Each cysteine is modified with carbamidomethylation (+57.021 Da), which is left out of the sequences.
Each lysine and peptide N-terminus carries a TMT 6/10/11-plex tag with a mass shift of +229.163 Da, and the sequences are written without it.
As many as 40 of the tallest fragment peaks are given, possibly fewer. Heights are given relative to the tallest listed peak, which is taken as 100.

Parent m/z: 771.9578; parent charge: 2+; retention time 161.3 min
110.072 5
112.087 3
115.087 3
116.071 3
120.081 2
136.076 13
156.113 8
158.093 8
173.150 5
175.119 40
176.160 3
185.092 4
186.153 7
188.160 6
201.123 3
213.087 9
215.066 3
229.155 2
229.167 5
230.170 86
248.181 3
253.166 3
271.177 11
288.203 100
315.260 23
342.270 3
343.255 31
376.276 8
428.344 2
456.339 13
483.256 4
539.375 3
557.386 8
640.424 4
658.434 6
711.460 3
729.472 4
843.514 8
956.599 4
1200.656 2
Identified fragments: 112.087 immonium R-NH3 | 158.093 y1-NH3 | 175.119 y1 | 185.092 internal SP | 201.123 internal LS | 213.087 internal PD | 230.170 tag ion | 271.177 y2-NH3 | 288.203 y2 | 315.260 a1 | 343.255 b1 | 428.344 a2 | 456.339 b2 | 483.256 y4-NH3 | 539.375 b3-H2O | 557.386 b3 | 640.424 b4-H2O | 658.434 b4 | 711.460 b5-H2O | 729.472 b5 | 843.514 b6 | 956.599 b7 | 1200.656 y11
Proposed sequence: ILTTANLSPDIR [high, 99%]
Modified residues: only the fixed ones; Chemical formula: C65[13C]4H120N17[15N]O21; Monoisotopic mass: 1541.8980 Da; Mass error: +2.0 ppm; Cleavages seen: 9 of 11; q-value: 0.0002; Protein's organism: Emiliania huxleyi; Observed mass: 1541.901 Da; Order not shown by the fragments: S8-D10

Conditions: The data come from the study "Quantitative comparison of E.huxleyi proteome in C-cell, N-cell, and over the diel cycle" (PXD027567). The sample was prepared from Emiliania huxleyi. Proteolysis was carried out with trypsin. The instrument in this experiment was Q Exactive HF; ions were fragmented by HCD.